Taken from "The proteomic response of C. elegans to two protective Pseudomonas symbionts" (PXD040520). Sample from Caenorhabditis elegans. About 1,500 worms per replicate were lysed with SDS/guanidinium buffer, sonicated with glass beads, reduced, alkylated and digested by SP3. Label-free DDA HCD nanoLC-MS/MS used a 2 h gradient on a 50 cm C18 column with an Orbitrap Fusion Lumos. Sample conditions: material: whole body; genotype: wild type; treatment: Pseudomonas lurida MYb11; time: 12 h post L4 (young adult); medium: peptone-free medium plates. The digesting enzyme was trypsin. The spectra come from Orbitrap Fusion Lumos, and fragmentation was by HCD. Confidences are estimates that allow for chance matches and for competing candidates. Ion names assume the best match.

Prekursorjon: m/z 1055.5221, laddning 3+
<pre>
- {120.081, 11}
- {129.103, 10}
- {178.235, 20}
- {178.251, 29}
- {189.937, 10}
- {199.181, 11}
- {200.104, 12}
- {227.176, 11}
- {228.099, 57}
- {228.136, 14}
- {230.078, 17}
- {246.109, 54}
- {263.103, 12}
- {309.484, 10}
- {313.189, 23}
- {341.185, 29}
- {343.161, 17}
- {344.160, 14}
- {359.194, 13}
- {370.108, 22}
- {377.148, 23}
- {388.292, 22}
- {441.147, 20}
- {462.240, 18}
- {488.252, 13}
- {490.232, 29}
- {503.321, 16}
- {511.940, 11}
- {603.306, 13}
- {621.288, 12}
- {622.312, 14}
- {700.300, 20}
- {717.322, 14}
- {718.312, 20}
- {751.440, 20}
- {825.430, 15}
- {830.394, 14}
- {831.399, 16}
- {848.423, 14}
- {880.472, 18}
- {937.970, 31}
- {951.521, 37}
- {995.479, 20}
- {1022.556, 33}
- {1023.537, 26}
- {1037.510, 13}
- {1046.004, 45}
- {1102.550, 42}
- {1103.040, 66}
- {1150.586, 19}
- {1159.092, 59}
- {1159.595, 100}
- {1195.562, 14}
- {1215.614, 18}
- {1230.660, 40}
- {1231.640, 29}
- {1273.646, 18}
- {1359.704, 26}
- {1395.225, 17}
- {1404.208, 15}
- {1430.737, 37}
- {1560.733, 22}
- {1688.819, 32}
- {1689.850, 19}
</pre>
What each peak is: 388.292 = y3 +KLK, 503.321 = y4 +D, 751.440 = y6 +TF, 880.472 = y7 +E, 951.521 = y8 +A, 1022.556 = y9 +A, 1159.595 = y10 +H, 1230.660 = y11 +A, 1359.704 = y12 +E, 1430.737 = y13 +A, 1688.819 = y15 +EE, 937.970 = y17^2+ +SV, 995.479 = y18^2+ +D, 1046.004 = y19^2+ +T, 1102.550 = y20^2+ +I, 1159.092 = y21^2+ +I, 1215.614 = y22^2+ +I, 246.109 = b3 +SGT, 359.194 = b4 +I, 621.288 = b6 +FD, 848.423 = b8 +NI, 129.103 = y1-H2O, 1037.510 = y19-NH3^2+, 1150.586 = y21-NH3^2+, 228.099 = b3-H2O, 341.185 = b4-H2O, 488.252 = b5-H2O, 717.322 = b7-H2O, 718.312 = b7-NH3, 830.394 = b8-H2O, 831.399 = b8-NH3, 1273.646 = b12-NH3, 199.181 = II-CO internal, 227.176 = II internal, 228.136 = NI internal, 230.078 = DN internal, 263.103 = FD internal, 343.161 = DNI internal, 377.148 = FDN internal, 490.232 = IFDN internal, 120.081 = imm F
Possible sequences:
* SGTIFDNIIITDSVEEAEAHAAETFDKLK - high
PTMs: none
Formula: C139H218N34O50
Intensity explained: 70%
Cleavages seen: 20 of 28
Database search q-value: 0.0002
Protein match: Calreticulin (crt-1, P27798)
Location: 318-346
Observed mass: 3163.544 Da
Order not shown by the fragments: S1-T3, F5-D6, S13-V14, T24-F25, K27-K29